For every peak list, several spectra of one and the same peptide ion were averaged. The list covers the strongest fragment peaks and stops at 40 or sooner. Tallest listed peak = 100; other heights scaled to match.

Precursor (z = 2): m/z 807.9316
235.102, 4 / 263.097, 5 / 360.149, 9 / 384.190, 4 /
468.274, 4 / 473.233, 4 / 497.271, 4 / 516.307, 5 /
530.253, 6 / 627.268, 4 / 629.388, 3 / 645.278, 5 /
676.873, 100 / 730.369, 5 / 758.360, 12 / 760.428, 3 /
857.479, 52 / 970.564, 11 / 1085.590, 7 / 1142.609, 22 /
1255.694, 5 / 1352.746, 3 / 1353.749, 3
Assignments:
ion	m/z
a2	235.102
b2	263.097
b3	360.149
b4	473.233
y4	516.307
b5	530.253
b6-H2O	627.268
y5	629.388
b6	645.278
y12 2+	676.873
a7	730.369
b7	758.360
y6	760.428
y7	857.479
y8	970.564
y9	1085.590
y10	1142.609
y11	1255.694
y12	1352.746
y12 13C	1353.749
Top hit: DFPLGDLPMLEVLR
Confidence: very high
Modified residues: none | Intensity explained: 96% | Cleavages seen: 9 of 13 | Order taken from the database: D1-F2, E11-R14

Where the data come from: Sample: Zea mays. Fragmented by CID.